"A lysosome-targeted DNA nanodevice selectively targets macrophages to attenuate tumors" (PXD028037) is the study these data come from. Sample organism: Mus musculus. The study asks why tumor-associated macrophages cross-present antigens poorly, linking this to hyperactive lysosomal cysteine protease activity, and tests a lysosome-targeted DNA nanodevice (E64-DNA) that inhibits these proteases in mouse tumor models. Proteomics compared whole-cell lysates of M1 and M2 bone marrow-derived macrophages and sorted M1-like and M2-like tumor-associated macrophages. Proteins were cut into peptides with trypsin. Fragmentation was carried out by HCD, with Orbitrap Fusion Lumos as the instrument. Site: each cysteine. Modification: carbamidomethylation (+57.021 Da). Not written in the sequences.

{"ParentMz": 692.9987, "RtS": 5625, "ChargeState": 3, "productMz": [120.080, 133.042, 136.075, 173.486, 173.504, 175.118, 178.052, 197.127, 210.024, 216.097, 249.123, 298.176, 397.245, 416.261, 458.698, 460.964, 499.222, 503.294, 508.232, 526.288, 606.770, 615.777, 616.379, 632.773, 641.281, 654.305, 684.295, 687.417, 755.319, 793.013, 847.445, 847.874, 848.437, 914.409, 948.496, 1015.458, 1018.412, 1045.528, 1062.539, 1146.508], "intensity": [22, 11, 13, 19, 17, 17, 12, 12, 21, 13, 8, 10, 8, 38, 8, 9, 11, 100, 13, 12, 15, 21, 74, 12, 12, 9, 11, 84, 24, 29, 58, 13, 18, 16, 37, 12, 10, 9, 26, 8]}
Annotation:
- y1+, 175.118
- y4+, 416.261
- y5+, 503.294
- y6+, 616.379
- y7+, 687.417
- y8+, 847.445
- y9+, 948.496
- y10+, 1062.539
- b2+, 197.127
- b3+, 298.176
- b4+, 397.245
- b5+, 526.288
- b8+, 914.409
- b9+, 1015.458
- internal NT, 216.097
- C(cam) immonium, 133.042
Match: VPTVECNNTNTCALSGLAR - 99%
Modified residues: only the fixed ones | Formula: C83H141N27O31S2 | Precursor mass error: +0.7 ppm | Bonds covered: 13 of 18 | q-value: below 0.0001 | Protein: Guanine nucleotide exchange factor for Rab-3A (Rab3il1, Q8VDV3) | Position in protein: 292-310 | Order taken from the database: V1-P2, C6-N8, G16-A18